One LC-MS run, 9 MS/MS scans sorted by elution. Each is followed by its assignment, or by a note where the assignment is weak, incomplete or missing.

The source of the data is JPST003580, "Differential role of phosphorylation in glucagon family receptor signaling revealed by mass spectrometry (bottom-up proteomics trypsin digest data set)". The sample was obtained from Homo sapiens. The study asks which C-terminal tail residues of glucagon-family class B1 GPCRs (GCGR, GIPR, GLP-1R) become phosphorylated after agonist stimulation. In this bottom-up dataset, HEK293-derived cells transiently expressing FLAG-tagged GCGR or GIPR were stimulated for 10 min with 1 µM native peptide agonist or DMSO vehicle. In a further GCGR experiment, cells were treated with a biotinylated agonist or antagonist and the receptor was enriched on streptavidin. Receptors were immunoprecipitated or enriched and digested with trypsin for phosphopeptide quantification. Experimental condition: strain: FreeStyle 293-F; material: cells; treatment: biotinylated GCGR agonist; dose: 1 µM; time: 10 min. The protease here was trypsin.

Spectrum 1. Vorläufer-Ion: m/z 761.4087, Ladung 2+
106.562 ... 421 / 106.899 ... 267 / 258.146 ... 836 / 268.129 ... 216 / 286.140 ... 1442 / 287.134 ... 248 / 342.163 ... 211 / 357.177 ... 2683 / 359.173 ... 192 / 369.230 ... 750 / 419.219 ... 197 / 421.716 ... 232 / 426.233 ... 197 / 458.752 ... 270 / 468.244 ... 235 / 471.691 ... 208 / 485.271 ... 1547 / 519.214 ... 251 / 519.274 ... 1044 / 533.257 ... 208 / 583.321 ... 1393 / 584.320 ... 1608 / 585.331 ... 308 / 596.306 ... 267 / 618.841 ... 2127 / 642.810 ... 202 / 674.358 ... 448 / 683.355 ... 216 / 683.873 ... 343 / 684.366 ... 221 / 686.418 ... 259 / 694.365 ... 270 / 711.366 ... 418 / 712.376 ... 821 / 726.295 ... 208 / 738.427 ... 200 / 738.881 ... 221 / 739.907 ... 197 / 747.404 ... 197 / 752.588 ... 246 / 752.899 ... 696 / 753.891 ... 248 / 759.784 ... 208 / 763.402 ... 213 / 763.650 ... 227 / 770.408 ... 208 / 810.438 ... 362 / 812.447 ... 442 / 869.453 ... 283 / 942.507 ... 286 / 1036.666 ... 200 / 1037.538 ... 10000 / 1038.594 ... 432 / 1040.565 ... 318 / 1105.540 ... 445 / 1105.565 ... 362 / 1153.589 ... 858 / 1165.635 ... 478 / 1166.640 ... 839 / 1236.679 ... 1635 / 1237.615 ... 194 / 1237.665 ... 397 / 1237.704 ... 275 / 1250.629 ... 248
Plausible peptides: {"(+57.02)-VEAKPEVQSQPPR": "medium, 65%", "VE(+57.02)AKPEVQSQPPR": "very low, 10%", "something unlisted": "very low, 25%"}
The fragments leave the site open.
Precursor neutral mass: 1520.803 Da
Peaks accounted for, assuming the first: [(1037.538, "y(9)"), (357.177, "b(3)"), (618.841, "y(11)^2+"), (1236.679, "y(11)"), (584.320, "y(5)"), (485.271, "b(4)"), (286.140, "b(2)"), (583.321, "y(10)^2+"), (519.274, "y(9)^2+"), (1153.589, "b(10)"), (258.146, "a(2)"), (712.376, "y(6)"), (369.230, "y(3)"), (752.899, "prec-NH3^2+"), (1165.635, "y(10)"), (674.358, "b(12)^2+"), (711.366, "b(6)"), (810.438, "b(7)"), (694.365, "y(6)-H2O"), (1250.629, "b(11)"), (468.244, "b(4)-NH3"), (268.129, "b(2)-H2O"), (683.355, "y(12)^2+"), (426.233, "internal EAKP")]

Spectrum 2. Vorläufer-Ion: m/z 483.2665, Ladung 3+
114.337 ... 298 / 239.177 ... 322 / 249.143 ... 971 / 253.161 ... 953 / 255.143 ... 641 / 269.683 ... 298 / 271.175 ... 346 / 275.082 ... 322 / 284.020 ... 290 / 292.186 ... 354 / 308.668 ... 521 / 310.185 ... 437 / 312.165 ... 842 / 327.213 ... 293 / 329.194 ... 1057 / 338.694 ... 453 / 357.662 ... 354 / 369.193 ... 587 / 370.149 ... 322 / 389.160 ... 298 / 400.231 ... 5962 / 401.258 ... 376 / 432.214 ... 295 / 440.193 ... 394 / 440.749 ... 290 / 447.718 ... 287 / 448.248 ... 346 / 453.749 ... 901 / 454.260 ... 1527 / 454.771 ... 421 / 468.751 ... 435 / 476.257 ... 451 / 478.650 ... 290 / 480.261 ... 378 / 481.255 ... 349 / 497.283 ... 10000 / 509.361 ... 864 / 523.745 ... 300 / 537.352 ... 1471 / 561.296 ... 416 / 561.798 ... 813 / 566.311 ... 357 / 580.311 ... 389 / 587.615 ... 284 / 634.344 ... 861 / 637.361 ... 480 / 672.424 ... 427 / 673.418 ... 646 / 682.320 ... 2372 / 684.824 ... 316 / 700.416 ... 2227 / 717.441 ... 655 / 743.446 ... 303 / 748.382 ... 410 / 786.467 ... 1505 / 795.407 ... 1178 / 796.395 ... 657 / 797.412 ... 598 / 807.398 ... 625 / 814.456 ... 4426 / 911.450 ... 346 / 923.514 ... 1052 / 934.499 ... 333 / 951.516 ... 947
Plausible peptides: {"(+57.02)-LRPLYNHPAGPR": "medium, 70%", "something unlisted": "very low, 30%"}
Precursor neutral mass: 1446.778 Da
Peaks accounted for: [(497.283, "y(5)"), (400.231, "y(4)"), (814.456, "b(6)"), (700.416, "b(5)"), (786.467, "a(6)"), (537.352, "b(4)"), (329.194, "y(3)"), (249.143, "y(5)^2+"), (951.516, "b(7)"), (634.344, "y(6)"), (312.165, "y(3)-NH3"), (255.143, "y(2)-NH3"), (476.257, "b(7)^2+"), (310.185, "b(2)-NH3"), (672.424, "a(5)"), (561.296, "y(10)^2+"), (748.382, "y(7)"), (580.311, "b(10)-NH3^2+"), (480.261, "y(5)-NH3"), (911.450, "y(8)"), (934.499, "b(7)-NH3"), (327.213, "b(2)"), (447.718, "y(8)-NH3^2+")]

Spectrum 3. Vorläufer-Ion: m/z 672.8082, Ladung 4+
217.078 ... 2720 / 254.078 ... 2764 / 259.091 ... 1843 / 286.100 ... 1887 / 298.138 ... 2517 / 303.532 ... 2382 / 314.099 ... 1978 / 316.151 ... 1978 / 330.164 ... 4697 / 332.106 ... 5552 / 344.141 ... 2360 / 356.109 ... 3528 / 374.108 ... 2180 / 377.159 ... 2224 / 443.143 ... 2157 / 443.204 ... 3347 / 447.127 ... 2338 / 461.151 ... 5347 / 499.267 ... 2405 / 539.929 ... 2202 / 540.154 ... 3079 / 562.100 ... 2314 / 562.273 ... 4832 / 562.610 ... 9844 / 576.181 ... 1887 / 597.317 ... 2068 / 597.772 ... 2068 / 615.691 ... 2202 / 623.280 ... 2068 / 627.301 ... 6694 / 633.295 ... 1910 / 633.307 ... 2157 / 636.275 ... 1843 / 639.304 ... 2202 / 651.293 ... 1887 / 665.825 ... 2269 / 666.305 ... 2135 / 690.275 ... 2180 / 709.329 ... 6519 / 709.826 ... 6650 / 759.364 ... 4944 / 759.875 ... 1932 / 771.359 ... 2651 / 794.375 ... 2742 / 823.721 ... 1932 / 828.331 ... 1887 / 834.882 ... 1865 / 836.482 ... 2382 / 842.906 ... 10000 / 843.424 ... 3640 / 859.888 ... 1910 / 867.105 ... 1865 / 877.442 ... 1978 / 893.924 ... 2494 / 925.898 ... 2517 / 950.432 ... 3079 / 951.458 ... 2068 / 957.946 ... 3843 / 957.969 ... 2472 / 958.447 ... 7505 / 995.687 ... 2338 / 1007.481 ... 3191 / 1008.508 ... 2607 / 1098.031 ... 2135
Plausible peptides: {"DSEEDVVETPAVSHDEHTH(+57.02)QEIK": "very low, 10%", "DSEEDVVETPAVSHDEH(+57.02)THQEIK": "very low, 10%", "DSEEDVVETPAVSH(+57.02)DEHTHQEIK": "very low, 10%", "something unlisted": "medium, 70%"}
The fragments leave the site open.
Precursor neutral mass: 2687.204 Da
Peaks accounted for, assuming the first: [(842.906, "y(14)^2+"), (958.447, "y(16)^2+ isotope"), (709.826, "y(11)^2+ isotope"), (709.329, "y(11)^2+"), (332.106, "b(3)"), (461.151, "b(4)"), (562.273, "y(14)^3+"), (330.164, "internal VET"), (957.946, "y(16)^2+"), (1007.481, "y(17)^2+"), (794.375, "y(13)^2+"), (443.143, "b(4)-H2O"), (314.099, "b(3)-H2O"), (576.181, "b(5)")]

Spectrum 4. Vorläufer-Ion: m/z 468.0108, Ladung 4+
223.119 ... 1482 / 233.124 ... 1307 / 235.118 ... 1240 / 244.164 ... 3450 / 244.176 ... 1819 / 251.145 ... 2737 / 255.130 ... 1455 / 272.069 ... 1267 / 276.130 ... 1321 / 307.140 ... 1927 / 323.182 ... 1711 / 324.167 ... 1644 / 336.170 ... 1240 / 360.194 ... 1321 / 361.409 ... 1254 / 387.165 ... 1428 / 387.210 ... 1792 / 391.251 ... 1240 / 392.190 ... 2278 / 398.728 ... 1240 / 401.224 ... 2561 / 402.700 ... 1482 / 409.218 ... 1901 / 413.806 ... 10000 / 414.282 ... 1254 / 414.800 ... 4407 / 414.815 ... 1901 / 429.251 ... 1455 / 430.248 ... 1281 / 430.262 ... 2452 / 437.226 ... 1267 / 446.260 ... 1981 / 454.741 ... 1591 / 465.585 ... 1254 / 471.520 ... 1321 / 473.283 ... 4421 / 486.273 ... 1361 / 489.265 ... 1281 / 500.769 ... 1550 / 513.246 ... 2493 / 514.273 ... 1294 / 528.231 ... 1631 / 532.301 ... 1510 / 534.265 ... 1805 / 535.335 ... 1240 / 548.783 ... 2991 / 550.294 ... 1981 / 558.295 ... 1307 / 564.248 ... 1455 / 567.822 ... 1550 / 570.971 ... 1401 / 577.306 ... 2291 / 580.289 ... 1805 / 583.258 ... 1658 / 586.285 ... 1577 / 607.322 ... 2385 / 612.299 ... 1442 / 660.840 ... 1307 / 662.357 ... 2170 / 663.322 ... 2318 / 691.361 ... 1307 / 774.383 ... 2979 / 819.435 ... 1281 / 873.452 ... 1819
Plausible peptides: none found
Precursor neutral mass: 1868.014 Da

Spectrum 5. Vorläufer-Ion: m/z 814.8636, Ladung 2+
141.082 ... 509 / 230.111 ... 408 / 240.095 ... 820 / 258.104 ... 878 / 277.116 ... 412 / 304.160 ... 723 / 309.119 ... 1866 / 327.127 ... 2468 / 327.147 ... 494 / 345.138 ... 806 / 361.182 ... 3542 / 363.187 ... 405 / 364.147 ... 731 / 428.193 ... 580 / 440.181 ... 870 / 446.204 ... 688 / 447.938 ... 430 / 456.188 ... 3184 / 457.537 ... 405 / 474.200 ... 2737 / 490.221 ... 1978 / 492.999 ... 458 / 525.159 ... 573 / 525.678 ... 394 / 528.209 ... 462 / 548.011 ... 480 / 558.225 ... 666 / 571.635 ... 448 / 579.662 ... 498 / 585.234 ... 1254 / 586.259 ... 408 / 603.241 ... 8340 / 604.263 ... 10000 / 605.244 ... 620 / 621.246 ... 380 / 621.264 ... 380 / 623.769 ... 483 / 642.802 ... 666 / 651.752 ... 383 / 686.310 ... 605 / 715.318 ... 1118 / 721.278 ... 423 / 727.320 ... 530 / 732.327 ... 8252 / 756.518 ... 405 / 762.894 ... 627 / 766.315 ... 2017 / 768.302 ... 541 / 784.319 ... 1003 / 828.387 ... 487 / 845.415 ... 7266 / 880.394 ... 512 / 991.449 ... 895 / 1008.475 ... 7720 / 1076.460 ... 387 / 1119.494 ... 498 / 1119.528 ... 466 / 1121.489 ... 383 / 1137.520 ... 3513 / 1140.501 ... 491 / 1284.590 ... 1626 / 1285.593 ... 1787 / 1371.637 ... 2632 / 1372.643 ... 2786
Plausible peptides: {"(+57.02)-EASFEYLQNEGER": "low, 55%", "E(+57.02)ASFEYLQNEGER": "very low, 5%", "something unlisted": "low, 40%"}
The fragments leave the site open.
Precursor neutral mass: 1627.713 Da
Peaks accounted for, assuming the first: [(604.263, "y(5)"), (603.241, "b(5)-H2O"), (732.327, "y(6)"), (1008.475, "y(8)"), (845.415, "y(7)"), (361.182, "y(3)"), (1137.520, "y(9)"), (1372.643, "y(11) isotope"), (474.200, "b(4)-H2O"), (1371.637, "y(11)"), (327.127, "b(3)-H2O"), (766.315, "b(6)-H2O"), (490.221, "y(4)"), (1285.593, "y(10) isotope"), (1284.590, "y(10)"), (784.319, "b(6)"), (991.449, "y(8)-NH3"), (258.104, "b(2)"), (440.181, "internal FEY"), (240.095, "b(2)-H2O"), (345.138, "b(3)"), (364.147, "internal SFE"), (304.160, "y(2)"), (642.802, "y(10)^2+"), (686.310, "y(11)^2+"), (1119.494, "y(9)-H2O"), (828.387, "y(7)-NH3"), (277.116, "internal FE"), (230.111, "a(2)"), (586.259, "y(5)-H2O"), (1121.489, "b(9)-H2O"), (621.246, "b(5)")]

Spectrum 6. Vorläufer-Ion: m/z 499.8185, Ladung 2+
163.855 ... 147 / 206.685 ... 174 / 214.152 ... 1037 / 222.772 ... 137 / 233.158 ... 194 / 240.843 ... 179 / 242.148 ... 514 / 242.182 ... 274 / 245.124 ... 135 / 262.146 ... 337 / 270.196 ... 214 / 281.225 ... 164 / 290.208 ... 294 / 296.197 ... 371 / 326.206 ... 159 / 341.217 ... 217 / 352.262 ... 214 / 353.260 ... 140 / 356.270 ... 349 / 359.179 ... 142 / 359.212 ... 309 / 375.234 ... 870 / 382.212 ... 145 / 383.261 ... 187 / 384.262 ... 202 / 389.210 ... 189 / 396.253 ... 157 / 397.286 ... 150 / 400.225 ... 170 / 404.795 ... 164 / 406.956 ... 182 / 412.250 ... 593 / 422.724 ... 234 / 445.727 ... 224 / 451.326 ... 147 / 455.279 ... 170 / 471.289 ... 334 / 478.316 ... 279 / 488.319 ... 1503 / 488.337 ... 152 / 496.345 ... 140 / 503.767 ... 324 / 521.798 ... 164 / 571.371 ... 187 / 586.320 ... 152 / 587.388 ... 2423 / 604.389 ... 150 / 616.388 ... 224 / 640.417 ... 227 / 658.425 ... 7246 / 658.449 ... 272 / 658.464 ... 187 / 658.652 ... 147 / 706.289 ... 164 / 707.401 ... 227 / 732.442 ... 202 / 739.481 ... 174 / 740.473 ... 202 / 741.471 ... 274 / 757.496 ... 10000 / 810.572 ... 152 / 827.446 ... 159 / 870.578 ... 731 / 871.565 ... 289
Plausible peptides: {"(+57.02)-ALVAVLLSR": "fairly high, 85%", "something unlisted": "very low, 15%"}
Bond coverage: 7 of 8
Precursor neutral mass: 997.622 Da
Peaks accounted for: [(757.496, "y(7)"), (658.425, "y(6)"), (587.388, "y(5)"), (488.319, "y(4)"), (214.152, "a(2)"), (375.234, "y(3)"), (870.578, "y(8)"), (412.250, "b(4)"), (242.148, "b(2)"), (262.146, "y(2)"), (471.289, "y(4)-NH3"), (640.417, "y(6)-H2O"), (341.217, "b(3)"), (384.262, "a(4)"), (740.473, "y(7)-NH3"), (739.481, "y(7)-H2O"), (245.124, "y(2)-NH3")]

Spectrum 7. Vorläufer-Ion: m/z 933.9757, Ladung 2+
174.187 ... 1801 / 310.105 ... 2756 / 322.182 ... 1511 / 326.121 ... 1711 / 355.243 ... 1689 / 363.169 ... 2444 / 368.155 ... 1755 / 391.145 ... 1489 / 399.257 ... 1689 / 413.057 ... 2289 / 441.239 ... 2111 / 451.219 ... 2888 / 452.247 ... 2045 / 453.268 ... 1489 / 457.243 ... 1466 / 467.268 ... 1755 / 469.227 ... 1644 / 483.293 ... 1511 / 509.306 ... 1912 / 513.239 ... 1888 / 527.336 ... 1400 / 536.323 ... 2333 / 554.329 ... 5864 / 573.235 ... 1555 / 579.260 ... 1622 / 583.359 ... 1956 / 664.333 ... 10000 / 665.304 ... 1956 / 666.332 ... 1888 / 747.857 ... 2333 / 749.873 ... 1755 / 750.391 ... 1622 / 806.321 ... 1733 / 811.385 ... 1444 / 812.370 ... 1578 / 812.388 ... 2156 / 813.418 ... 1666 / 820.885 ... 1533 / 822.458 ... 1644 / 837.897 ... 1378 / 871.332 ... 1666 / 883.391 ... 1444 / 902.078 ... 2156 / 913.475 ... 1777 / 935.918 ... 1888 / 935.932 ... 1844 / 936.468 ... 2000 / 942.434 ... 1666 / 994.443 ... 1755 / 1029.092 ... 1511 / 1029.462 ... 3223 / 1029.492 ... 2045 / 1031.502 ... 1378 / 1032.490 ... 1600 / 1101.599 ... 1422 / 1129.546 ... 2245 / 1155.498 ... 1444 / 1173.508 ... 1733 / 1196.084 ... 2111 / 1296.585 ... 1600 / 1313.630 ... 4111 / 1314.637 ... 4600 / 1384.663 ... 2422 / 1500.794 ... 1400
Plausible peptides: {"IIQQAGQVW(+31.99)FPDSAFK": "low, 40%", "something unlisted": "low, 60%"}
Precursor neutral mass: 1865.937 Da
Peaks accounted for: [(664.333, "y(6)"), (554.329, "b(5)"), (1314.637, "y(11) isotope"), (1313.630, "y(11)"), (1029.462, "y(8)"), (1384.663, "y(12)"), (536.323, "b(5)-H2O"), (747.857, "y(13)-H2O^2+"), (452.247, "y(4)"), (1296.585, "y(11)-NH3"), (812.370, "y(14)-NH3^2+"), (820.885, "y(14)^2+"), (483.293, "b(4)"), (811.385, "y(7)")]

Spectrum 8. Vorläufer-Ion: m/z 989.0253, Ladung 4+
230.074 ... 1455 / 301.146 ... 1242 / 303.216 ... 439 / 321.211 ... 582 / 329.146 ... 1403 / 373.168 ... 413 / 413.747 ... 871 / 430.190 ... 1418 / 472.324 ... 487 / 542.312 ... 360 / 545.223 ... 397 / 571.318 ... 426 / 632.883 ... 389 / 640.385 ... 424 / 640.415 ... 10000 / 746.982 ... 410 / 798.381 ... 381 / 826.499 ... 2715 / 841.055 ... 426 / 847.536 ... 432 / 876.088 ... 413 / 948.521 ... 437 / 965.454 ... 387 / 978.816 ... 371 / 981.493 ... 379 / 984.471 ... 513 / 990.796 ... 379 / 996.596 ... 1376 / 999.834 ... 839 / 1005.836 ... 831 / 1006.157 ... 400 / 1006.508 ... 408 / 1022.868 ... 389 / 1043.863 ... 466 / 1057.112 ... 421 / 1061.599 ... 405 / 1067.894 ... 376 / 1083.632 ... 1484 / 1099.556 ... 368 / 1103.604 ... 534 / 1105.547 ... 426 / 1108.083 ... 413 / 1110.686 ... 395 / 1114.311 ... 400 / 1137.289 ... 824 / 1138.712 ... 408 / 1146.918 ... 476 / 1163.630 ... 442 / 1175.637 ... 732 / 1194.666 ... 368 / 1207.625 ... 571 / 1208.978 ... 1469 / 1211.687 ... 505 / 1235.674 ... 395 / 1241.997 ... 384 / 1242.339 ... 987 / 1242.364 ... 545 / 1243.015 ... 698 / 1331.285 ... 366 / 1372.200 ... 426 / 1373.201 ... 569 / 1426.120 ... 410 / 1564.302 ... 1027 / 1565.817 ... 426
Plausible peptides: {"(+57.02)-GDVTDTEQLAQEMLIISHHPSLVAVQSGLWPALLAR": "low, 40%", "something unlisted": "low, 60%"}
Precursor neutral mass: 3952.072 Da
Peaks accounted for: [(640.415, "y(6)"), (826.499, "y(7)"), (1083.632, "y(10)"), (1208.978, "y(33)^3+"), (230.074, "b(2)"), (430.190, "b(4)"), (329.146, "b(3)"), (996.596, "y(9)"), (301.146, "a(3)"), (1564.302, "b(29)^2+"), (1242.339, "y(34)^3+ isotope"), (413.747, "y(7)^2+"), (1211.687, "y(11)"), (472.324, "y(4)"), (545.223, "b(5)"), (1241.997, "y(34)^3+"), (1194.666, "y(11)-NH3"), (542.312, "y(10)^2+")]

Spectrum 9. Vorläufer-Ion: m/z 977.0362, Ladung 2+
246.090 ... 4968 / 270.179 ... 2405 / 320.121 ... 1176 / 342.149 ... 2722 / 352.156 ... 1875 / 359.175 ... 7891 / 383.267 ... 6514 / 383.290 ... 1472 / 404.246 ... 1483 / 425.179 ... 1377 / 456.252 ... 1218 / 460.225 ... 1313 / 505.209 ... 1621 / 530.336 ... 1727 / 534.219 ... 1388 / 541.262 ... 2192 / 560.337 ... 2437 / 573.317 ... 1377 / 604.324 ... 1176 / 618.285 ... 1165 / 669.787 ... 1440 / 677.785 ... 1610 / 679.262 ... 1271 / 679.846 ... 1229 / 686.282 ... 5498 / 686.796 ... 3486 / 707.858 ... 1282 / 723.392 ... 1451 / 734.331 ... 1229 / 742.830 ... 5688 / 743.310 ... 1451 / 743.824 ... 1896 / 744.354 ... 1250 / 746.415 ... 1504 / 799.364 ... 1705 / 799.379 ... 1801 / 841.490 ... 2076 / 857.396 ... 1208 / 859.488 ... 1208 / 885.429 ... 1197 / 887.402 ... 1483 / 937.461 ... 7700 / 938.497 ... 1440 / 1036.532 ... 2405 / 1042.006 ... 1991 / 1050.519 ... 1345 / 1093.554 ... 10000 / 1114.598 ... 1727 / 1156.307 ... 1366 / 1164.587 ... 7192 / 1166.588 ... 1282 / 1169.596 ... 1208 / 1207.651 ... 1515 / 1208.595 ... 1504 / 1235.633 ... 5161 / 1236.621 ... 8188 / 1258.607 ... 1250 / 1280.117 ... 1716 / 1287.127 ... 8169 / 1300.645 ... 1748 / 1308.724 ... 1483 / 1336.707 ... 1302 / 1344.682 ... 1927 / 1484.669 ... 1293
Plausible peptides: {"(+57.02)-IVLFDTLLEEYSVLNK": "low, 40%", "something unlisted": "low, 60%"}
Precursor neutral mass: 1952.058 Da
Peaks accounted for: [(383.267, "b(3)"), (560.337, "y(5)"), (270.179, "b(2)"), (841.490, "b(7)-H2O"), (530.336, "b(4)"), (1207.651, "y(10)"), (746.415, "b(6)"), (1308.724, "y(11)"), (723.392, "y(6)"), (859.488, "b(7)"), (604.324, "y(10)^2+")]